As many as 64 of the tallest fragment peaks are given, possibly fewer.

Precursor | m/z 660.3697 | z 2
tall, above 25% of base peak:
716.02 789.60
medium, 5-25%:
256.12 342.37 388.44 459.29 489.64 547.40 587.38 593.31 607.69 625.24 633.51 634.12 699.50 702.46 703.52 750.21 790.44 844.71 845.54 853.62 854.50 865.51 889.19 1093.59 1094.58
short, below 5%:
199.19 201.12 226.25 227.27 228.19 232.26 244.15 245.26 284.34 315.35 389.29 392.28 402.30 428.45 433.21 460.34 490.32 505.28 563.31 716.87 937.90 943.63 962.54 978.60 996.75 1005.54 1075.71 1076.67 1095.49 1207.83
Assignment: LIDLYDKAGVGR
Confidence: very strong, 99%
Elemental formula: C59H98N16O18; Mass error: +0.3 ppm; Intensity explained: 30%; Bonds covered: 8 of 11; Measured neutral mass: 1318.725 Da; Stretches of unproven order: G9-V10, G11-R12
Fragment annotation: [(547.40, "y10^2+"), (702.46, "y7"), (587.38, "y6"), (865.51, "y8"), (1093.59, "y10"), (459.29, "y5"), (342.37, "b3"), (388.44, "y4"), (1094.58, "y10 13C"), (703.52, "y7 13C"), (978.60, "y9"), (460.34, "y5 13C"), (199.19, "a2"), (1075.71, "y10-H2O"), (433.21, "y8^2+"), (389.29, "y4 13C"), (227.27, "b2"), (232.26, "y2")]

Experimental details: The peptides come from proteins digested with trypsin. MS instrument: LTQ Orbitrap Velos. The fragment scans are low resolution (about ±0.5 m/z).